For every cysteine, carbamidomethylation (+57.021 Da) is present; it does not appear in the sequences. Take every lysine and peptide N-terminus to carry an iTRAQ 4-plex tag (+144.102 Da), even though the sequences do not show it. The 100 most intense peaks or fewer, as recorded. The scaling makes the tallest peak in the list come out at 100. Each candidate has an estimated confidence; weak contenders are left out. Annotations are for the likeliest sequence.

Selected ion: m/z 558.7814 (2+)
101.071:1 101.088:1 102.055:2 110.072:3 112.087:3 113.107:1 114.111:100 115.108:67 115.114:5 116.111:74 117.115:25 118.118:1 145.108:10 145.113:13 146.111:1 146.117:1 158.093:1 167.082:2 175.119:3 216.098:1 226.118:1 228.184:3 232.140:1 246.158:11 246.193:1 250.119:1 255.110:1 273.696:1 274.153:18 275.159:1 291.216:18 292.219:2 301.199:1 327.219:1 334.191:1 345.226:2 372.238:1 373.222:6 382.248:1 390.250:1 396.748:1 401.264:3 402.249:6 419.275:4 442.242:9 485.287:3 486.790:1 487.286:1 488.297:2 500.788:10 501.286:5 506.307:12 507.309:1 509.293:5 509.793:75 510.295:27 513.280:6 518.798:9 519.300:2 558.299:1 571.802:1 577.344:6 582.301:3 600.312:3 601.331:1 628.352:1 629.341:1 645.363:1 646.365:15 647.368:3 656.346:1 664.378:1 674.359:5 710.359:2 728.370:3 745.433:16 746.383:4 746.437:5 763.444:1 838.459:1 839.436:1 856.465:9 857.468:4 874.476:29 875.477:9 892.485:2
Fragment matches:
291.216 → y1 +K
419.275 → y2 +Q
506.307 → y3 +S
577.344 → y4 +A
274.153 → b1 +E
373.222 → b2 +V
401.264 → y2-H2O
402.249 → y2-NH3
488.297 → y3-H2O
646.365 → y5-H3PO4
745.433 → y6-H3PO4
442.242 → b3-H3PO4
513.280 → b4-H3PO4
600.312 → b5-H3PO4
728.370 → b6-H3PO4
246.158 → a1
345.226 → a2
509.793 → precursor-H3PO4^2
216.098 → int SQ
101.071 → imm. Q
102.055 → imm. E
145.108 → whole tag
114.111 → tag reporter
115.108 → tag reporter
115.114 → tag reporter
116.111 → tag reporter
117.115 → tag reporter
118.118 → tag reporter+i
146.111 → whole tag+i
275.159 → b1+i
292.219 → y1+i
507.309 → y3+i
510.295 → precursor-H3PO4^2+i
647.368 → y5-H3PO4+i
746.437 → y6-H3PO4+i
Assignment: EVS[Phospho]ASQK 0.99
Elemental formula: C38[13C]6H78N11[15N]2O18P | Intensity explained: 78% | Backbone bonds with an ion: 6 of 6 | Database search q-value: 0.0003 | Source protein: A-kinase anchor protein 12 (Akap12, Q9WTQ5) | Residues: 1460-1466 | Protein's organism: Mus musculus | Precursor neutral mass: 1115.548 Da

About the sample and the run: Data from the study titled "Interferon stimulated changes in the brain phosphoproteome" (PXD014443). Species sampled: Mus musculus. Recorded for this sample: material: primary astrocytes; extract: singly phosphorylated peptides; fraction: 2. Proteins were digested with trypsin. Recorded on Q Exactive.